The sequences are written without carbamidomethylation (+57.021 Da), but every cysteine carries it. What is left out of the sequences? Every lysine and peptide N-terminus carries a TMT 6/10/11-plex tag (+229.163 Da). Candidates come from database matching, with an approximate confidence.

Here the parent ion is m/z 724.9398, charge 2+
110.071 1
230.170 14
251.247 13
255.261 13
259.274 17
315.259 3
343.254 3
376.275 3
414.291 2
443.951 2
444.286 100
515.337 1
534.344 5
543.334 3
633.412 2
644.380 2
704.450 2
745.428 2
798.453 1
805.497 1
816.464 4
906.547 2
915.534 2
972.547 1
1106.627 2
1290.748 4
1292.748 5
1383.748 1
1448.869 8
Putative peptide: IAETTAVGTK
Match probability: 99%
Mods: only the fixed ones
Chemical formula: C58[13C]8H115N13[15N]2O20
Monoisotopic mass: 1447.8652 Da
Mass error: -0.1 ppm
Cleavages seen: 9 of 9
Protein match: Protocadherin Fat 4 (MGAL_10B050667, A0A8B6C553)
Protein's organism: Mytilus galloprovincialis
Identified fragments:
376.275	y1 +K
534.344	y3 +GT
633.412	y4 +V
704.450	y5 +A
805.497	y6 +T
906.547	y7 +T
1106.627	y9 +AE
343.254	b1 +I
414.291	b2 +A
543.334	b3 +E
644.380	b4 +T
745.428	b5 +T
816.464	b6 +A
915.534	b7 +V
972.547	b8 +G
798.453	b6-H2O
315.259	a1
515.337	a3
1448.869	prec
230.170	whole tag

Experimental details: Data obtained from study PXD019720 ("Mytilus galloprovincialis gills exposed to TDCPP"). The analysed material came from Mytilus galloprovincialis. Sample conditions: run type: fraction series; material: gills; mixed conditions: control, solvent control (acetone) and TDCPP 10 µg/L at 7 and 28 days; extract: high pH reversed-phase peptide fraction; fraction: fraction 5. Proteolysis: trypsin. The instrument used was LTQ Orbitrap Elite.